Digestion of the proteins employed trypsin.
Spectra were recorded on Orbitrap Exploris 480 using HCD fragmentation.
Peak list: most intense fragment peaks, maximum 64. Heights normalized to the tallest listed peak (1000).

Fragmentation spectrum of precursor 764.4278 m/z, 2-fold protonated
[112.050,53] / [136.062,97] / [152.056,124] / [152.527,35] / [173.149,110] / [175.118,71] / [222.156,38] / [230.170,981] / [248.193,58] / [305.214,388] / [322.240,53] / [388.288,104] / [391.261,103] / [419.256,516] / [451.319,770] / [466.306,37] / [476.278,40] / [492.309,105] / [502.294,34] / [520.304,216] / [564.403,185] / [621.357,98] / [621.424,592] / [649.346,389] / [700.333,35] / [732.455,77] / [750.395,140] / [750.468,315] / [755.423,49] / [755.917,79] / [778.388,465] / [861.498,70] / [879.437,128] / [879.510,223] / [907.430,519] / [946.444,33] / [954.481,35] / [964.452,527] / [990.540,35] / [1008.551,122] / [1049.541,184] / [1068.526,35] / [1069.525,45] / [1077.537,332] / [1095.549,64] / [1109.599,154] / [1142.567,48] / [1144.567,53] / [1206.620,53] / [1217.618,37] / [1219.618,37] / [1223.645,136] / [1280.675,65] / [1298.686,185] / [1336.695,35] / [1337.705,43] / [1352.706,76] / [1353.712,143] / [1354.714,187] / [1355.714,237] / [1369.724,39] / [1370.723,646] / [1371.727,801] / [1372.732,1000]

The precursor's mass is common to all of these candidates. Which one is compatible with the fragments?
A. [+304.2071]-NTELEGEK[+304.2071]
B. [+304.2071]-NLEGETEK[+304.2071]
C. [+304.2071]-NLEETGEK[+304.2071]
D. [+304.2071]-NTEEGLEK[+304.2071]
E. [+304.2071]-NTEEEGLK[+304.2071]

[+304.2071]-NTEEEGLK[+304.2071], candidate E. Looking at matched b and y ions, we get 8 for A, 4 for B, 4 for C, 10 for D and 14 for E.

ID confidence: 99%
Ion assignments: y1 451.319; y2 564.403; y3 621.424; y4 750.468; y5 879.510; y6 1008.551; y7 1109.599; b1 419.256; b2 520.304; b3 649.346; b4 778.388; b5 907.430; b6 964.452; b7 1077.537; y4-H2O 732.455; y5-H2O 861.498; y6-H2O 990.540; b2-H2O 502.294; b6-H2O 946.444; a1 391.261; a2 492.309; a3 621.357; a4 750.395; a5 879.437; a7 1049.541; parent-H2O++ 755.423; parent-NH3++ 755.917; tag ion 305.214